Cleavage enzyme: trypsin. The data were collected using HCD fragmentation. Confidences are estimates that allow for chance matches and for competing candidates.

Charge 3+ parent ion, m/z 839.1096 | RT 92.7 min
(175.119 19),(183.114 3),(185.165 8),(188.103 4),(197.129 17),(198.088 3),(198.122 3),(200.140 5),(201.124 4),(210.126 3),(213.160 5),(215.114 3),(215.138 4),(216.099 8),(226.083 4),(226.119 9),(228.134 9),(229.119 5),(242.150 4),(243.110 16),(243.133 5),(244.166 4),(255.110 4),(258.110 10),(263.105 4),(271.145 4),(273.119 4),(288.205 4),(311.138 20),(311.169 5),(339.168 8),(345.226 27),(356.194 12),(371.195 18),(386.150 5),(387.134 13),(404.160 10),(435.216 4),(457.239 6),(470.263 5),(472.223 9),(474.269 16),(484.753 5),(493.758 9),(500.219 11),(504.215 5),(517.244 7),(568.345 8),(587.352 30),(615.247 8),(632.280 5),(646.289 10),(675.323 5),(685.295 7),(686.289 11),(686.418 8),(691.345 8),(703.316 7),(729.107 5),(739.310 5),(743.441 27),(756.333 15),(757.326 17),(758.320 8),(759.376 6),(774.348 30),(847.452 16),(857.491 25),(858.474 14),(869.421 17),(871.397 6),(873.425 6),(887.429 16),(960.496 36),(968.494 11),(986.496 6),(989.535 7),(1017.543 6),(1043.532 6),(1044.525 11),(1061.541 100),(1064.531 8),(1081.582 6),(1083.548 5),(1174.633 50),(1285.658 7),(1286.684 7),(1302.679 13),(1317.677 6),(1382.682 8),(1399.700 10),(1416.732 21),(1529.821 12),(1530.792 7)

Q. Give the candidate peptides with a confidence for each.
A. QSGMIDAALVLNQLTCNGVLEGIR
How sure: 0.99

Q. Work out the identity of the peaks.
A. y10 = 1061.541; y11 = 1174.633; y9 = 960.496; y5 = 587.352; b8 = 774.348; y7 = 743.441; y3 = 345.226; y8 = 857.491; y13 = 1416.732; y1 = 175.119; internal IDAA = 371.195; b9-H2O = 869.421; internal LT-H2O = 197.129; b8-NH3 = 757.326; b9 = 887.429; y4 = 474.269; internal NQ = 243.110; b8-H2O = 756.333; y12 = 1302.679; b4-NH3 = 387.134; internal LNQ = 356.194; y14 = 1529.821; y10-NH3 = 1044.525; b10-H2O = 968.494; b5-NH3 = 500.219; b7-NH3 = 686.289; b4 = 404.160; y13-NH3 = 1399.700; internal DAA = 258.110; internal LN = 228.134; b6-NH3 = 615.247; y6 = 686.418; internal LV-CO = 185.165; b2 = 216.099; y12-NH3 = 1285.658; b7 = 703.316; b5 = 517.244; b7-H2O = 685.295; y4-NH3 = 457.239; b10 = 986.496; y10-H2O = 1043.532; b11-H2O = 1081.582; internal ID = 229.119; b6 = 632.280; internal LE = 243.133; internal LN-CO = 200.140; internal LV = 213.160; b4-H2O = 386.150; b3 = 273.119; internal QL = 242.150; internal ID-CO = 201.124; b3-H2O = 255.110; y2 = 288.205; internal LT = 215.138; a2 = 188.103; b2-H2O = 198.088; internal NQ-CO = 215.114

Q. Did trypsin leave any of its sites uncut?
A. There are none.

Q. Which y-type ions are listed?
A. y1, y2, y3, y4, y5, y6, y7, y8, y9, y10, y11, y12, y13 and y14.

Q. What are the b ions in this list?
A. b2, b3, b4, b5, b6, b7, b8, b9 and b10.

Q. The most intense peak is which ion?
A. The peak at m/z 1061.541 is assigned to y10, which represents the last 10 residues (TCNGVLEGIR), charge 1+.